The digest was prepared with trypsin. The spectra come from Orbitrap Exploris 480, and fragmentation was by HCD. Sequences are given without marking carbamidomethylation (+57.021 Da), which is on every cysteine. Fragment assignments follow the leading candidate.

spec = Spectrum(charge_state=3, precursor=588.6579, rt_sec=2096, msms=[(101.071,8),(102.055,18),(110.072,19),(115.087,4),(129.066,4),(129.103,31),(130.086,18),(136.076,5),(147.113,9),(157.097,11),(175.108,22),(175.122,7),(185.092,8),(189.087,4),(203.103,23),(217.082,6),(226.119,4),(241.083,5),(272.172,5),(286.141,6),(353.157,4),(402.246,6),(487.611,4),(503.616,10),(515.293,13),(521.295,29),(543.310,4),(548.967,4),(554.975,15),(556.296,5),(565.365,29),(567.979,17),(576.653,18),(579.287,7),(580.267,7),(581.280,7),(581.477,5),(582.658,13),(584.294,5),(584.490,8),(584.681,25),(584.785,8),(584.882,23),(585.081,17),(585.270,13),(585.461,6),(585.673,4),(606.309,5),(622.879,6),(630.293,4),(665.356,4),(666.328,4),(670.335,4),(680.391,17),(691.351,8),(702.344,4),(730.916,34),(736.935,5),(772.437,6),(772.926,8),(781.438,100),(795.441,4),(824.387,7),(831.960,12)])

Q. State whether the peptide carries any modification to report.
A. No modification to report.

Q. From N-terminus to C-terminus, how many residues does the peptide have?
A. The peptide has 15 residues.

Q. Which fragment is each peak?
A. 101.07: immonium Q, 175.11: a2, 175.12: y1, 185.09: b2-H2O, 203.10: b2, 286.14: b3-H2O, 487.61: y12^3, 521.30: y13^3, 554.98: y14^3, 565.37: y9^2, 582.66: precursor-H2O^3, 622.88: y10^2, 666.33: b12-NH3^2, 680.39: y11^2, 730.92: y12^2, 772.44: y13-H2O^2, 772.93: y13-NH3^2, 781.44: y13^2, 795.44: b14^2, 831.96: y14^2

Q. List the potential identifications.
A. TTTTDDKRLQSTLKR (prob. 0.99)